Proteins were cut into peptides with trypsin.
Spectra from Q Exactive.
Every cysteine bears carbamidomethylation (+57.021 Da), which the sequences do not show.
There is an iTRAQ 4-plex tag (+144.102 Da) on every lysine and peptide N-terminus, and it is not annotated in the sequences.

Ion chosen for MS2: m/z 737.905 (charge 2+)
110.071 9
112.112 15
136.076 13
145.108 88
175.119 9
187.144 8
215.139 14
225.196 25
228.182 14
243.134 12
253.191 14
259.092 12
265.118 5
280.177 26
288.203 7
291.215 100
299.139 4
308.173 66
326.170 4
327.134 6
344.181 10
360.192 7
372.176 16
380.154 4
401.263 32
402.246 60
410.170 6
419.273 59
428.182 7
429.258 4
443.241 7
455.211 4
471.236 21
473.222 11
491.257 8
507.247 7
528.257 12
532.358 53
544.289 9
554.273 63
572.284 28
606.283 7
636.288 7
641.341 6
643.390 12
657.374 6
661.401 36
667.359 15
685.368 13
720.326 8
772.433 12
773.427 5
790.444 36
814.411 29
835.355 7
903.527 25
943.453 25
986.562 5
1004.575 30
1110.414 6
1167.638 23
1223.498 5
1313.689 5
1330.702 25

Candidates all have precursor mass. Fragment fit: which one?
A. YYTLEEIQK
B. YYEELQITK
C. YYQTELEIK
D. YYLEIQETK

It is A, YYTLEEIQK.

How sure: secure, 99%
Fragment annotation: immonium Y (136.076), whole tag (145.108), int(TL-CO) (187.144), int(TL) (215.139), int(LE) (243.134), int(EE) (259.092), int(YT) (265.118), a1 (280.177), y1 (291.215), b1 (308.173), int(TLE-H2O) (326.170), int(TLE) (344.181), int(LEE) (372.176), y2-H2O (401.263), y2-NH3 (402.246), y2 (419.273), a2 (443.241), b2 (471.236), int(TLEE) (473.222), int(YTLE) (507.247), y3 (532.358), a3 (544.289), b3-H2O (554.273), b3 (572.284), y4-H2O (643.390), a4 (657.374), y4 (661.401), b4-H2O (667.359), b4 (685.368), y5-H2O (772.433), y5 (790.444), b5 (814.411), y6 (903.527), b6 (943.453), y7-H2O (986.562), y7 (1004.575), y8 (1167.638)